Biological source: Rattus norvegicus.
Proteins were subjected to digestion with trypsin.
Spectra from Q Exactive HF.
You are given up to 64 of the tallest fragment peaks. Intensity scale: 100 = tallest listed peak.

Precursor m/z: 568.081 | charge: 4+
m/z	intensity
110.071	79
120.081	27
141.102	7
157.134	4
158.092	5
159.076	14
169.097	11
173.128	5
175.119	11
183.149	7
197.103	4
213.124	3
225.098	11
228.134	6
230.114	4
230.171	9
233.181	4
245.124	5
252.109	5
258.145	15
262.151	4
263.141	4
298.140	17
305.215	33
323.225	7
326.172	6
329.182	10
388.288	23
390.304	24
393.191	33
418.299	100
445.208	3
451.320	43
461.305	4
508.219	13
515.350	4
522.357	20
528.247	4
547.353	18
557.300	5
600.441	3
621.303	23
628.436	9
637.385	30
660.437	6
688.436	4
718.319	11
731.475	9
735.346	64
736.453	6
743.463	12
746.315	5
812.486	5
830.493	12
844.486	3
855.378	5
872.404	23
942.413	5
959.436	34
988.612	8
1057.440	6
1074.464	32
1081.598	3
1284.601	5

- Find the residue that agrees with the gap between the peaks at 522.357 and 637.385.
  The residue mass of aspartate (D) is 115.027, which matches the gap of 115.028.

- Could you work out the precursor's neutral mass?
  2268.295 Da, calculated as (m/z − 1.00728) × 4.

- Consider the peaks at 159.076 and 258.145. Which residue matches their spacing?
  The gap comes to 99.069. The residue that fits is valine (V), residue mass 99.068.

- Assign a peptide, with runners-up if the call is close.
  TGVAINK[TMTpro]PAEFTVDAK[TMTpro]
Estimated confidence: 99%

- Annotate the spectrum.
  y1: 451.320
y2: 522.357
y3: 637.385
y4: 736.453
b2: 159.076
b3: 258.145
b4: 329.182
b7: 988.612
imm. F: 120.081
whole tag: 305.215